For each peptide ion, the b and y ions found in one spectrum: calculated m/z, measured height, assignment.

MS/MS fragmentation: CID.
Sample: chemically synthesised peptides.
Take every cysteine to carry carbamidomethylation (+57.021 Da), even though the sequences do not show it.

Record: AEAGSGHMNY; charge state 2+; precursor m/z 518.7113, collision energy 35
mz[182.081] = 14 <y1>
mz[201.087] = 46 <b2>
mz[272.124] = 14 <b3>
mz[296.124] = 5 <y2>
mz[311.126] = 2 <y5++>
mz[329.146] = 4 <b4>
mz[354.642] = 1 <y6++>
mz[371.153] = 2 <b8++>
mz[383.153] = 2 <y7++>
mz[416.178] = 4 <b5>
mz[418.671] = 42 <y8++>
mz[427.165] = 5 <y3>
mz[428.174] = 34 <b9++>
mz[473.199] = 17 <b6>
mz[483.193] = 9 <y9++>
mz[564.224] = 55 <y4>
mz[610.258] = 5 <b7>
mz[621.245] = 13 <y5>
mz[708.277] = 12 <y6>
mz[741.298] = 7 <b8>
mz[765.298] = 42 <y7>
mz[836.336] = 100 <y8>
mz[855.341] = 26 <b9>

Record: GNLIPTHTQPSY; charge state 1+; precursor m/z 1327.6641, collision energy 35
mz[494.225] = 1 <y4>
mz[732.331] = 13 <y6>
mz[733.399] = 11 <b7>
mz[833.379] = 3 <y7>
mz[834.447] = 18 <b8>
mz[930.432] = 100 <y8>
mz[962.505] = 66 <b9>
mz[1043.516] = 8 <y9>
mz[1059.558] = 3 <b10>
mz[1146.590] = 7 <b11>
mz[1156.600] = 5 <y10>

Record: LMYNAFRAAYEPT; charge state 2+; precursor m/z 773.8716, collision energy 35
mz[217.118] = 4 <y2>
mz[346.161] = 9 <y3>
mz[484.245] = 1 <b8++>
mz[509.224] = 8 <y4>
mz[513.256] = 1 <y9++>
mz[519.763] = 2 <b9++>
mz[522.238] = 1 <b4>
mz[570.278] = 2 <y10++>
mz[580.261] = 3 <y5>
mz[593.275] = 5 <b5>
mz[601.295] = 5 <b10++>
mz[651.298] = 18 <y6>
mz[665.816] = 22 <b11++>
mz[714.342] = 75 <b12++>
mz[717.330] = 5 <y12++>
mz[740.344] = 8 <b6>
mz[807.400] = 7 <y7>
mz[896.445] = 12 <b7>
mz[954.468] = 9 <y8>
mz[967.482] = 9 <b8>
mz[1025.505] = 2 <y9>
mz[1038.519] = 38 <b9>
mz[1139.548] = 4 <y10>
mz[1201.582] = 55 <b10>
mz[1302.611] = 2 <y11>
mz[1330.625] = 100 <b11>

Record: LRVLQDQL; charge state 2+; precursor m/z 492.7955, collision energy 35
mz[241.676] = 21 <b4++>
mz[260.160] = 11 <y2>
mz[270.192] = 22 <b2>
mz[363.219] = 9 <b6++>
mz[369.261] = 7 <b3>
mz[375.187] = 14 <y3>
mz[427.248] = 100 <b7++>
mz[436.253] = 70 <y7++>
mz[482.345] = 22 <b4>
mz[503.246] = 7 <y4>
mz[610.404] = 39 <b5>
mz[616.330] = 3 <y5>
mz[715.398] = 22 <y6>
mz[725.430] = 31 <b6>
mz[853.489] = 21 <b7>
mz[871.500] = 2 <y7>

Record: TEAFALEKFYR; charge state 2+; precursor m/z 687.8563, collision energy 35
mz[231.098] = 13 <b2>
mz[302.135] = 17 <b3>
mz[338.182] = 7 <y2>
mz[428.240] = 4 <y6++>
mz[449.203] = 3 <b4>
mz[463.758] = 9 <y7++>
mz[485.251] = 24 <y3>
mz[520.240] = 4 <b5>
mz[537.293] = 29 <y8++>
mz[572.811] = 100 <y9++>
mz[613.346] = 38 <y4>
mz[633.324] = 4 <b6>
mz[637.332] = 9 <y10++>
mz[742.388] = 44 <y5>
mz[762.367] = 5 <b7>
mz[855.472] = 50 <y6>
mz[890.462] = 2 <b8>
mz[926.509] = 54 <y7>
mz[1037.530] = 5 <b9>
mz[1073.578] = 20 <y8>
mz[1144.615] = 20 <y9>
mz[1200.594] = 4 <b10>

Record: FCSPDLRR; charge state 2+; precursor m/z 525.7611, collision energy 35
mz[175.119] = 31 <y1>
mz[280.169] = 7 <y4++>
mz[308.106] = 31 <b2>
mz[328.696] = 14 <y5++>
mz[331.220] = 4 <y2>
mz[372.212] = 30 <y6++>
mz[395.138] = 24 <b3>
mz[438.705] = 3 <b7++>
mz[444.304] = 100 <y3>
mz[452.227] = 20 <y7++>
mz[492.191] = 4 <b4>
mz[559.331] = 3 <y4>
mz[607.218] = 27 <b5>
mz[656.384] = 13 <y5>
mz[720.302] = 4 <b6>
mz[743.416] = 13 <y6>
mz[876.403] = 35 <b7>
mz[903.447] = 4 <y7>

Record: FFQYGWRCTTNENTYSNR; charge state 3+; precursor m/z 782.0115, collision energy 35
mz[289.162] = 1 <y2>
mz[295.144] = 8 <b2>
mz[376.194] = 9 <y3>
mz[377.678] = 2 <y6++>
mz[423.203] = 13 <b3>
mz[442.199] = 1 <y7++>
mz[493.238] = 1 <b7++>
mz[499.220] = 2 <y8++>
mz[539.257] = 20 <y4>
mz[549.744] = 4 <y9++>
mz[573.253] = 2 <b8++>
mz[586.266] = 9 <b4>
mz[600.268] = 3 <y10++>
mz[623.777] = 8 <b9++>
mz[640.305] = 20 <y5>
mz[643.287] = 8 <b5>
mz[674.301] = 14 <b10++>
mz[680.283] = 7 <y11++>
mz[731.322] = 14 <b11++>
mz[754.348] = 28 <y6>
mz[758.334] = 33 <y12++>
mz[795.843] = 18 <b12++>
mz[829.367] = 9 <b6>
mz[851.374] = 25 <y13++>
mz[852.865] = 11 <b13++>
mz[879.884] = 72 <y14++>
mz[883.390] = 11 <y7>
mz[903.389] = 18 <b14++>
mz[961.416] = 100 <y15++>
mz[984.920] = 3 <b15++>
mz[985.468] = 10 <b7>
mz[997.433] = 16 <y8>
mz[1025.445] = 81 <y16++>
mz[1028.436] = 3 <b16++>
mz[1085.458] = 3 <b17++>
mz[1098.481] = 10 <y9>
mz[1145.499] = 2 <b8>
mz[1199.529] = 2 <y10>
mz[1246.546] = 4 <b9>
mz[1347.594] = 4 <b10>